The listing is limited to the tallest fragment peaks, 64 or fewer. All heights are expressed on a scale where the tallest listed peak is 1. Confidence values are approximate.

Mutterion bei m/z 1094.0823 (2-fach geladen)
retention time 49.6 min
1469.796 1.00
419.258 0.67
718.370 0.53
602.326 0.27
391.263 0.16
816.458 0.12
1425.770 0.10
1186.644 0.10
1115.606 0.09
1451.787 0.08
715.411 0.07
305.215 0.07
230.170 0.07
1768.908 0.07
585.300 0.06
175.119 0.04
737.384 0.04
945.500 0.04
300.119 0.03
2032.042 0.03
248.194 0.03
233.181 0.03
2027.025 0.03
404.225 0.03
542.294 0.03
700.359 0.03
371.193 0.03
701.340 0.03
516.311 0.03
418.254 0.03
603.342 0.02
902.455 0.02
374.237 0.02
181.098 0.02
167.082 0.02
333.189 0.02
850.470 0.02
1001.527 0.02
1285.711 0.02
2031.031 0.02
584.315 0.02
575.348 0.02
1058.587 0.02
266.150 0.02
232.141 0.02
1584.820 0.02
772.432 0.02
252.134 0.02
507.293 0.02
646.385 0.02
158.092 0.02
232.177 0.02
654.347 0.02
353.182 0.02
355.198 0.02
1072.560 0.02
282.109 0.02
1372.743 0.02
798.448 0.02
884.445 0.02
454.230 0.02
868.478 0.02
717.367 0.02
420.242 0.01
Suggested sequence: [TMTpro]-NPSDPSVAGLETIPTATGR
Assignment confidence: firm
PTMs: a TMTpro tag on the N-terminus
Molecular formula: C87[13C]7H156N24[15N]2O33
Intensity explained: 84%
Bond coverage: 17 of 18
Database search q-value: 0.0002
Protein: Delta(14)-sterol reductase TM7SF2 (Tm7sf2, A6HZC6)
Protein positions: 317-335
Protein's organism: Rattus norvegicus
Measured neutral mass: 2186.150 Da
Stretches of unproven order: P14-T15
Fragment assignments: y(1)-NH3 at 158.092, y(1) at 175.119, y(2) at 232.141, int. PSD-H2O at 282.109, int. PSD at 300.119, intact tag at 305.215, y(3) at 333.189, int. PSVA at 355.198, int. AGLE at 371.193, a(1) at 391.263, y(4) at 404.225, b(1) at 419.258, b(2) at 516.311, a(3) at 575.348, y(6)-H2O at 584.315, y(6)-NH3 at 585.300, y(6) at 602.326, b(3) at 603.342, b(4)-H2O at 700.359, b(4)-NH3 at 701.340, y(7) at 715.411, b(4) at 718.370, y(8)-H2O at 798.448, y(8) at 816.458, b(6)-H2O at 884.445, b(6) at 902.455, y(9) at 945.500, b(7) at 1001.527, y(10) at 1058.587, b(8) at 1072.560, y(11) at 1115.606, y(12) at 1186.644, y(13) at 1285.711, y(14) at 1372.743, y(15)-H2O at 1451.787, y(15) at 1469.796, y(16) at 1584.820, y(18) at 1768.908

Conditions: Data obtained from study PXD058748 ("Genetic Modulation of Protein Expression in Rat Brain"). Sample species: Rattus norvegicus. Sample conditions: material: whole brain. Cleaved with trypsin. Instrument: Orbitrap Fusion (fragmentation by HCD).